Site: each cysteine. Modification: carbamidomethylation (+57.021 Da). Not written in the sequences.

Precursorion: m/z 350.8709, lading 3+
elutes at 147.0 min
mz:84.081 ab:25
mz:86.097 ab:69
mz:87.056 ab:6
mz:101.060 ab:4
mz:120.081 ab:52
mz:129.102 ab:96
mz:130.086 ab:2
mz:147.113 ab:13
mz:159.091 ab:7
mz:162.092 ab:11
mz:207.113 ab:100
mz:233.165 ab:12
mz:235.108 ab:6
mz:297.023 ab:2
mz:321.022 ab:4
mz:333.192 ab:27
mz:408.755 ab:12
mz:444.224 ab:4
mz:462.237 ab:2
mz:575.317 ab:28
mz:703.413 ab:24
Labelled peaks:
- 147.11: y1
- 333.19: y2
- 462.24: y3
- 575.32: y4
- 703.41: y5
- 408.76: y6^2+
- 235.11: b2
- 129.10: y1-H2O
- 130.09: y1-NH3
- 444.22: y3-H2O
- 207.11: a2
- 84.08: imm. K-NH3
- 86.10: imm. L/I
- 120.08: imm. F
- 159.09: imm. W
Suggested sequence: SFIKLEWK
Estimated confidence: 99%
Modified residues: none; Error: -0.1 ppm; Intensity explained: 92%; Cleavages seen: 6 of 7; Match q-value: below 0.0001; Protein: DNA (cytosine-5-)-methyltransferase (PP_3989, Q88FU3); Protein positions: 269-276; Neutral mass: 1049.591 Da; Order taken from the database: S1-F2

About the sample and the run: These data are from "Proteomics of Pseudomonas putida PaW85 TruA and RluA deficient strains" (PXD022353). Species: Pseudomonas putida KT2440. Experimental condition: strain: PaW85 (KT2440 isogenic); material: whole cells; genotype: wild type; medium: M9 glucose + casamino acids; time: mid-log phase. The peptides come from proteins digested with trypsin. Acquired on LTQ Orbitrap XL.